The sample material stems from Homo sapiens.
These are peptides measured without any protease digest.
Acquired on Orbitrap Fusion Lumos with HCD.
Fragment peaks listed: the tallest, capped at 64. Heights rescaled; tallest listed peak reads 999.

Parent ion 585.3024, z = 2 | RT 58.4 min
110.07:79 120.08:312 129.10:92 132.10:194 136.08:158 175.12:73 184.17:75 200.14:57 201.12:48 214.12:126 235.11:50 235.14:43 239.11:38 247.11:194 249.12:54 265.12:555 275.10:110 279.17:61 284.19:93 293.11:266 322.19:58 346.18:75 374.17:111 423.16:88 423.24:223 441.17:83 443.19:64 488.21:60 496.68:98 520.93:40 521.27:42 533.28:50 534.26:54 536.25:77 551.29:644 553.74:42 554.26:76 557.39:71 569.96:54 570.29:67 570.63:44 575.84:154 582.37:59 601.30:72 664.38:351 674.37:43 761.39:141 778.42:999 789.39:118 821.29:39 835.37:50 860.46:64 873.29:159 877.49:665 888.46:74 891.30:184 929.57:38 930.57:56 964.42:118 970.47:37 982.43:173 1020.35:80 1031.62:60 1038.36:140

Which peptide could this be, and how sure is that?
EYVNIQTFR 99%

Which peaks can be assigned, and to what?
120.08: imm(F), 136.08: imm(Y), 175.12: y1+, 214.12: int VN, 249.12: int TF, 265.12: a2+, 275.10: b2-H2O+, 293.11: b2+, 322.19: y2+, 374.17: b3-H2O+, 423.24: y3+, 488.21: b4-H2O+, 533.28: y4-H2O+, 534.26: y4-NH3+, 551.29: y4+, 601.30: b5-H2O+, 664.38: y5+, 761.39: y6-NH3+, 778.42: y6+, 860.46: y7-NH3+, 877.49: y7+